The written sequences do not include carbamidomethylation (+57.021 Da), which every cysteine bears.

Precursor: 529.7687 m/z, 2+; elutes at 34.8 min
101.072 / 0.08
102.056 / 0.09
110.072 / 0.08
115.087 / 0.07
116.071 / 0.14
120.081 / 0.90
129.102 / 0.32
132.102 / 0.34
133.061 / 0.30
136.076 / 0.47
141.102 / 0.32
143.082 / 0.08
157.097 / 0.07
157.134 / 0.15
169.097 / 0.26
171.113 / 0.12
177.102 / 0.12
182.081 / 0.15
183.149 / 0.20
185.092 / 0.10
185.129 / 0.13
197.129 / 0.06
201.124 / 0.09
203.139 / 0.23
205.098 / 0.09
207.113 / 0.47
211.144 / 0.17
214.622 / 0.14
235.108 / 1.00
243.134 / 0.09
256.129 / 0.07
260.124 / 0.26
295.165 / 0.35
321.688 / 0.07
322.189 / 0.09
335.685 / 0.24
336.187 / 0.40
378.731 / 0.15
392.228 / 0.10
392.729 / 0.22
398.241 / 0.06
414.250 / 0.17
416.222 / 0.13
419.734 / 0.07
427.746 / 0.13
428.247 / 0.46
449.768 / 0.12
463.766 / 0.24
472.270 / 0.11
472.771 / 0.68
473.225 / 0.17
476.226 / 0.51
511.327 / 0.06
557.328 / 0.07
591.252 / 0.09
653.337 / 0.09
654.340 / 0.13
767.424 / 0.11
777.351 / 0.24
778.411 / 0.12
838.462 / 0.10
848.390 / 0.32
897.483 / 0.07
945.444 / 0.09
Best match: LPASVDWRD (confidence 90%)
PTMs: none | Molecular formula: C47H71N13O15 | Calculated mass: 1057.5193 Da | Bond coverage: 5 of 8 | Residues whose order the peaks leave open: S4-V5, W7-D9
Fragment ions:
ion	m/z
y3	476.226
y4	591.252
y6	777.351
y7	848.390
y8	945.444
y8++	473.225
b2	211.144
a2	183.149

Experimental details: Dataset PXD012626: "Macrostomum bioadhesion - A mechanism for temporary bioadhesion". The specimen is from Macrostomum lignano. The sample: strain: DV1; material: tail tissue; extract: deglycosylated. Digested with Lys-N. Measured on Q Exactive (HCD).